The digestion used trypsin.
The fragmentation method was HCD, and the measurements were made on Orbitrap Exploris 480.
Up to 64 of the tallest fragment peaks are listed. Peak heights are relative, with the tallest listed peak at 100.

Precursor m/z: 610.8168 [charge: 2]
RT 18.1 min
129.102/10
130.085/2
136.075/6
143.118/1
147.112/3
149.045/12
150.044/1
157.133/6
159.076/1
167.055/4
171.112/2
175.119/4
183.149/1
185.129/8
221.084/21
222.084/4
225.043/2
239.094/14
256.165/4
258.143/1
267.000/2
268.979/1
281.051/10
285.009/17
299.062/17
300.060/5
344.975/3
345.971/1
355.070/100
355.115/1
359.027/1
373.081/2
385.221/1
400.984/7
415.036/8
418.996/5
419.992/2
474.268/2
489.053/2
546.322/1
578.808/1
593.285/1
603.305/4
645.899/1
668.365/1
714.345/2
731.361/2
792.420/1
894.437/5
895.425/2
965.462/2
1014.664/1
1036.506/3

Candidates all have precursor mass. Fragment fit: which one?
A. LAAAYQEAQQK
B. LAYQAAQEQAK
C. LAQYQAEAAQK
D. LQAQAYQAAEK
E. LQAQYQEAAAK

The answer is A. Compare the matched b and y ions: 9 for A, 4 for B, 3 for C, 1 for D and 1 for E.

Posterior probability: 99%
Annotated peaks:
129.102,y1-H2O
130.085,y1-NH3
136.075,imm(Y)
147.112,y1
157.133,a2
185.129,b2
256.165,b3
258.143,y2-NH3
385.221,y3-H2O
474.268,y4
603.305,y5
714.345,y6-NH3
731.361,y6
894.437,y7
965.462,y8
1036.506,y9